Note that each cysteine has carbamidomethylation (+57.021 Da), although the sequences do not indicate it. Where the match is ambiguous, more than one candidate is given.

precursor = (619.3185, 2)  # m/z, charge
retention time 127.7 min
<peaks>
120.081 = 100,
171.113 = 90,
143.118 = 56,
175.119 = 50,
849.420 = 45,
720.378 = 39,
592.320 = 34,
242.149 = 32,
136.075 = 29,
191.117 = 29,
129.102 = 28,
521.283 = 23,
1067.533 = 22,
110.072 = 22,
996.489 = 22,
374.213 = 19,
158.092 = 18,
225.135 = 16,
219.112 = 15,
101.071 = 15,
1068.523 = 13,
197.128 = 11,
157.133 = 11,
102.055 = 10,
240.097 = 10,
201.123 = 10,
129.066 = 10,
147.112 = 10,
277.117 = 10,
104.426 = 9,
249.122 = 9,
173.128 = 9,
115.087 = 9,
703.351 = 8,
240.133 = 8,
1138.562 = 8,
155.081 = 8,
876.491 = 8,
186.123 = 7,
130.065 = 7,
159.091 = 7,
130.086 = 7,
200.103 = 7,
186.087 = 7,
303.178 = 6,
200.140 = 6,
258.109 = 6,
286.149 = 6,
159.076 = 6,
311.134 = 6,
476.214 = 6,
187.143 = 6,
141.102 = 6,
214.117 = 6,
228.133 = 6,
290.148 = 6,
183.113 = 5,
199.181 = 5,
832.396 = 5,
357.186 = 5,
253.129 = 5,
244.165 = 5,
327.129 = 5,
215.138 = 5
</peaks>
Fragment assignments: y1 +R (175.119), y2 +Q (303.178), y3 +A (374.213), y4 +F (521.283), y5 +A (592.320), y6 +Q (720.378), y7 +E (849.420), y8 +F (996.489), y9 +A (1067.533), y10 +A (1138.562), b2 +VA (171.113), b3 +A (242.149), y1-NH3 (158.092), y2-NH3 (286.149), y3-NH3 (357.186), y6-NH3 (703.351), y7-NH3 (832.396), a2 (143.118), AF-CO internal (191.117), QA internal (200.103), AF internal (219.112), EQ-H2O internal (240.097), FE-CO internal (249.122), EQ internal (258.109), FE internal (277.117), AAF internal (290.148), AFEQ internal (476.214), immonium Q (101.071), immonium E (102.055), immonium F (120.081)
ID: VAAFEQAFAQR 99%
Modifications: none; Theoretical neutral mass: 1236.6251 Da; Precursor mass error: -2.2 ppm; Bonds covered: 10 of 10; Protein match: Spore coat polysaccharide biosynthesis protein SpsC (L490_4979, A0ABR4RGK5); Location: 40-50; Protein's organism: Bordetella bronchiseptica; Measured neutral mass: 1236.622 Da; Stretches of unproven order: none

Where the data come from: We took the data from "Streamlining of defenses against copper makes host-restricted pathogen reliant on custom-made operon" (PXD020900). The sample analysed here came from Bordetella bronchiseptica. Proteolysis was carried out with trypsin. Acquisition instrument: Q Exactive.